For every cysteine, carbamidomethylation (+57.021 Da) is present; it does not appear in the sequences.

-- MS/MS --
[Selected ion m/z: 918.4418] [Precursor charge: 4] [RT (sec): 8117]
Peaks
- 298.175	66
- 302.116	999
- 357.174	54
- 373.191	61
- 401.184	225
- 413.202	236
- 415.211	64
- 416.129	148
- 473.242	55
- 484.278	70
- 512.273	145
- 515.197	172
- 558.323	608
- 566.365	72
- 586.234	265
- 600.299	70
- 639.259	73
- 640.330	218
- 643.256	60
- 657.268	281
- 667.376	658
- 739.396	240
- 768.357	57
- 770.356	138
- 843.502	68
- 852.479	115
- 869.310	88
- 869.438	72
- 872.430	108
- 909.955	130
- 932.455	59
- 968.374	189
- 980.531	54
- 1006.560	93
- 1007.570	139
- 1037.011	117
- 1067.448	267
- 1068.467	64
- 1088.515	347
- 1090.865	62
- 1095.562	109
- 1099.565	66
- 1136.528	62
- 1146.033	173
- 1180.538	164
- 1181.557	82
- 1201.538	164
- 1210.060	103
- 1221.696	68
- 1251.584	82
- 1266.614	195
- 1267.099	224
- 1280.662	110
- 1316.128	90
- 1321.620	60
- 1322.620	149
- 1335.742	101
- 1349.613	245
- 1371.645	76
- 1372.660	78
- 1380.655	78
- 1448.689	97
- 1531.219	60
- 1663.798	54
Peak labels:
- 415.211: y3
- 1349.613: y12
- 1448.689: y13
- 1088.515: y20++
- 1146.033: y21++
- 1210.060: y22++
- 1266.614: y23++
- 1316.128: y24++
- 1090.865: y30+++
- 302.116: b2
- 401.184: b3
- 1201.538: y22-NH3++
- 1371.645: y25-NH3++
- 373.191: a3
- 298.175: PLS internal
- 357.174: LQD internal
- 413.202: PLSD internal
- 512.273: PLSDV internal
- 640.330: PLSDVQ internal
Hits:
- (+42.01)-MQVPLSDVQVLQDPTDAETLVGGDKEETFAHMK (0.90)
Modifications: acetylation on the N-terminus
Chemical formula: C158H252N40O56S2
Precursor mass error: -4.4 ppm
Bonds covered: 10 of 32
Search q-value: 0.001
Residues whose order the peaks leave open: M1-Q2, P4-Q9, P14-L20, G22-A30, H31-K33

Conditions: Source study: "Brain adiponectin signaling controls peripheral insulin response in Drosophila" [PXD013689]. Organism of origin: Drosophila melanogaster. enzyme=trypsin. Instrument of acquisition: Q Exactive.